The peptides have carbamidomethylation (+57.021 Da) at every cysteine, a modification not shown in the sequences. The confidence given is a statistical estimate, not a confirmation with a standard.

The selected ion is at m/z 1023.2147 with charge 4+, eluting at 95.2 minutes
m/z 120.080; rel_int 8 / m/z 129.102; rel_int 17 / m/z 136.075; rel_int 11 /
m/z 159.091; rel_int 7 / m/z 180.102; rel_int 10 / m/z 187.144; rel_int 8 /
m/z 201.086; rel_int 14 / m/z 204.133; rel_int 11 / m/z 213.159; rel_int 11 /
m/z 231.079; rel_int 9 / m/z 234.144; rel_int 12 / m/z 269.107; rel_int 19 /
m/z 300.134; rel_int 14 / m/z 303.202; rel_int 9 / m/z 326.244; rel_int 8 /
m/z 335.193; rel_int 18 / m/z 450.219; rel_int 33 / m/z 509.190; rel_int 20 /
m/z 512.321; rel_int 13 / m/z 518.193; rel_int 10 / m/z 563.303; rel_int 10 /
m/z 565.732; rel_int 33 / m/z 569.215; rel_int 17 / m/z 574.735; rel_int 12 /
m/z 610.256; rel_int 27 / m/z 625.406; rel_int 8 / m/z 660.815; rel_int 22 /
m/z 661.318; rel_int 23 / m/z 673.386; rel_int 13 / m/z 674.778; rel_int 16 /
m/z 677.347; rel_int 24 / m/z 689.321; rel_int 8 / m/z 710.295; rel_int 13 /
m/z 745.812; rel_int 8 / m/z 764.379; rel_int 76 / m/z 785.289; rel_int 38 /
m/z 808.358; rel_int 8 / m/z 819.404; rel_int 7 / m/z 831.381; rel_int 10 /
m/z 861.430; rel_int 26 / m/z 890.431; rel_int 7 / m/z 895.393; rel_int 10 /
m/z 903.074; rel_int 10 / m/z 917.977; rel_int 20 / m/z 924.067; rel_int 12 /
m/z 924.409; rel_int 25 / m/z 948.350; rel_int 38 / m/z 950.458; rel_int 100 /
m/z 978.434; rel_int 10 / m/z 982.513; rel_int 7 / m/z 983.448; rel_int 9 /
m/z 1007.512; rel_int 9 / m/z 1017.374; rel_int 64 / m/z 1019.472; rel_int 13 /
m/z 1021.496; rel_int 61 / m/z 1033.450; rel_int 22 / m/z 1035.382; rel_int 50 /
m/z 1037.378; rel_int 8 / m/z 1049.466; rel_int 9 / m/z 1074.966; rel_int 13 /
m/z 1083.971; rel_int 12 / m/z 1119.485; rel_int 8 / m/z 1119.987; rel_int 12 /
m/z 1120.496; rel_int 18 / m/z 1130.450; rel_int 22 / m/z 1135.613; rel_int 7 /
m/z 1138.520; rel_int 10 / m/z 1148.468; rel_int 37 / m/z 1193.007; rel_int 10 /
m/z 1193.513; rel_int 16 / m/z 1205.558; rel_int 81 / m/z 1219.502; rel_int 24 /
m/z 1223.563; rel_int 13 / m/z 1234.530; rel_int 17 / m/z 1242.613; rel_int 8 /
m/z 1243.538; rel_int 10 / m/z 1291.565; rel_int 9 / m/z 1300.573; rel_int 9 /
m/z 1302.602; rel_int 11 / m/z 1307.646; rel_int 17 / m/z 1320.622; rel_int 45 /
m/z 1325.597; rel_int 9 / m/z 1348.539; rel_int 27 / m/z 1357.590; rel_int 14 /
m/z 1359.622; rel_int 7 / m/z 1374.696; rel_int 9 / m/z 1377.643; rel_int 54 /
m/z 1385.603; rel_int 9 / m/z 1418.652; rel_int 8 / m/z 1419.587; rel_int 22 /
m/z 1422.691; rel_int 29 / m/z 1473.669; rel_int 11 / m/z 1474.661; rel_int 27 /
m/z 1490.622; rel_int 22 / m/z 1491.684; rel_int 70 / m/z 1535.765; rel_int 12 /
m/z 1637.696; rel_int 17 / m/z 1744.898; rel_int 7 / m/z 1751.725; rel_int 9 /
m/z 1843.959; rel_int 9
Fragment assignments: 234.144 y2 +SK; 335.193 y3 +T; 450.219 y4 +D; 563.303 y5 +I; 677.347 y6 +N; 764.379 y7 +S; 950.458 y8 +W; 1021.496 y9 +A; 1223.563 y10 +W[Oxidation]; 1320.622 y11 +P; 660.815 y11 2+; 1377.643 y12 +G; 689.321 y12 2+; 1491.684 y13 +N; 269.107 b2 +HM; 569.215 b5 +NAD; 785.289 b7 +TD; 948.350 b8 +Y; 1035.382 b9 +S; 518.193 b9 2+; 1148.468 b10 +I; 574.735 b10 2+; 1219.502 b11 +A; 610.256 b11 2+; 1348.539 b12 +E; 674.778 b12 2+; 1419.587 b13 +A; 710.295 b13 2+; 1490.622 b14 +A; 745.812 b14 2+; 1637.696 b15 +F; 1751.725 b16 +N; 1033.450 b19 2+ +KGE; 1083.971 b20 2+ +T; 1119.485 b21 2+ +A; 1193.007 b22 2+ +M[Oxidation]; 1243.538 b23 2+ +T; 1385.603 b26 2+ +ING; 924.067 b26 3+; 129.102 y1-H2O; 1205.558 y10-H2O; 1302.602 y11-H2O; 1359.622 y12-H2O; 1473.669 y13-H2O; 1474.661 y13-NH3; 1017.374 b9-H2O; 509.190 b9-H2O 2+; 1130.450 b10-H2O; 565.732 b10-H2O 2+; 1074.966 b20-H2O 2+; 1234.530 b23-H2O 2+; 1291.565 b24-NH3 2+; 201.086 int. AE; 300.134 int. PW[Oxidation]; 120.080 F immonium; 136.075 Y immonium; 159.091 W immonium; 661.318 y11 2+ iso1; 924.409 b26 3+ iso1; 1119.987 b21 2+ iso1; 1120.496 b21 2+ iso2; 1193.513 b22 2+ iso1
Shortlist: {"HMNADTDYSIAEAAFNKGETAM[Oxidation]TINGPW[Oxidation]AWSNIDTSK": 0.85, "something unlisted": 0.15}
Chemical formula: C176H261N47O62S2 | Mass error: +3.4 ppm | Share of listed intensity explained: 79% | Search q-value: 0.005 | Source protein: Maltose/maltodextrin-binding periplasmic protein (malE, P0AEX9) | Location: 229-265 | Taxon: Escherichia coli | Residues the ladder does not order: H1-M2, N3-D5, T6-D7, K17-E19, S36-K37

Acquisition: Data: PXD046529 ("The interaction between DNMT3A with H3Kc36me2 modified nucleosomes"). The sample comes from Homo sapiens. Cross-linking mass spectrometry of recombinant DNMT3A1 (residues 1-427) bound to H3Kc36me2-modified nucleosomes, to map the interfaces between the methyltransferase and the nucleosome. All runs come from one cross-linked complex and are repeat injections or replicates, with no condition groups. Sample conditions: material: recombinant DNMT3A1 (1-427) in complex with H3Kc36me2 nucleosomes; treatment: EDC/sulfo-NHS cross-linking; extract: gel bands above DNMT3A1 1-427, tryptic digest. Protein cleavage by trypsin. Note that the instrument was Orbitrap Fusion Lumos.